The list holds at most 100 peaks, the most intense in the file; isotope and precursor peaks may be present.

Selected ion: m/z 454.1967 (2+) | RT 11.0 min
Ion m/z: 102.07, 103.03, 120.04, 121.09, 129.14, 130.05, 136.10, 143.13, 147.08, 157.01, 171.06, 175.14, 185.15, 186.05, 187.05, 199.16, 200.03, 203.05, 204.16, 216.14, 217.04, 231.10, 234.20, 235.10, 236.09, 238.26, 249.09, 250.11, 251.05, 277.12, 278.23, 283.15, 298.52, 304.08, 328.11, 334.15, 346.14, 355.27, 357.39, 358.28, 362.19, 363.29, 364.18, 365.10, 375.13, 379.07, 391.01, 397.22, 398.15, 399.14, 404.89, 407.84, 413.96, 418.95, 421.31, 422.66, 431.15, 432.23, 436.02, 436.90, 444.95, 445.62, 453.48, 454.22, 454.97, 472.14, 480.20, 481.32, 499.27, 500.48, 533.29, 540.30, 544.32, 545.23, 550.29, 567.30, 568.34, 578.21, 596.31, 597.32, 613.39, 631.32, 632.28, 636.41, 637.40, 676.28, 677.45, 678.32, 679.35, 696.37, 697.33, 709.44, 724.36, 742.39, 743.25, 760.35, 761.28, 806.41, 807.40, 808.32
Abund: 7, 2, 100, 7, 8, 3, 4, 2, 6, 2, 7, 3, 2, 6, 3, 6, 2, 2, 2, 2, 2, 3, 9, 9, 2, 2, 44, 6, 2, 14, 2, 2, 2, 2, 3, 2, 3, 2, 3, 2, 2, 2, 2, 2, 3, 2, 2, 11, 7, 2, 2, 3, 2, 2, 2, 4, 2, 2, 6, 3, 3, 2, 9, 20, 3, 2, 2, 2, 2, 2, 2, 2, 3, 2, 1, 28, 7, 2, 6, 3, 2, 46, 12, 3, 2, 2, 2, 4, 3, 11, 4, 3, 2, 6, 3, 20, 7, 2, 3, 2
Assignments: y1+ (147.08), y2+ (234.20), y3+ (397.22), y4+ (544.32), y5+ (631.32), y6+ (760.35), b2+ (277.12), b3+ (364.18), y1-H2O+ (129.14), y6-H2O+ (742.39), b3-H2O+ (346.14), a2+ (249.09), imm. Y (136.10), y5+ isotope (632.28)
What it could be:
  FESM(+15.99)YSK	99%
Formula: C40H58N8O14S | Calculated monoisotopic mass: 906.3793 Da | Bonds covered: 6 of 6 | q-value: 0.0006 | Residues the ladder does not order: none

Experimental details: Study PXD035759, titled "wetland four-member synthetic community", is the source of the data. Digest: trypsin. Instrument: LTQ Orbitrap Elite (fragmentation by HCD). The fragment scans are low resolution (about ±0.5 m/z).